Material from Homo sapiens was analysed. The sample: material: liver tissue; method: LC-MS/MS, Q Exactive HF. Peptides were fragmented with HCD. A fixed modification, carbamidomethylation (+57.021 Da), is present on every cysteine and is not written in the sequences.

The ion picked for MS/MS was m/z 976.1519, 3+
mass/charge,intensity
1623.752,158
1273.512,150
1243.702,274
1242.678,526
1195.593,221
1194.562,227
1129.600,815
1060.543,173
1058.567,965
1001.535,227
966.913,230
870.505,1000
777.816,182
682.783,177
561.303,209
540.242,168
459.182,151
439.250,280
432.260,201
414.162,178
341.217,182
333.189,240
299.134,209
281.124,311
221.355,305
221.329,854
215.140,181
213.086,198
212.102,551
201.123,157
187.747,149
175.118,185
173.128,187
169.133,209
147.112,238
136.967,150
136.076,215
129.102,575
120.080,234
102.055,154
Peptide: GANDTVNSAAQEDPNSIIAGMPVLEVWK (0.90)
Monoisotopic mass: 2925.4178 Da
Precursor error: +5.5 ppm
Share of listed intensity explained: 64%
Backbone bonds with an ion: 11 of 27
Organism: Homo sapiens
Ions assigned: 870.505 y7; 1058.567 y9; 1129.600 y10; 129.102 y1-H2O; 212.102 internal PN; 1242.678 y11; 281.124 internal PNS-H2O; 439.250 internal PVLE; 333.189 y2; 147.112 y1; 1001.535 y8; 299.134 internal PNS; 561.303 y4; 432.260 y3; 213.086 internal DP; 173.128 internal TV-CO; 414.162 internal DPNS; 540.242 b6-H2O; 201.123 internal TV; 102.055 Imm-E; 459.182 b5; 1273.512 b13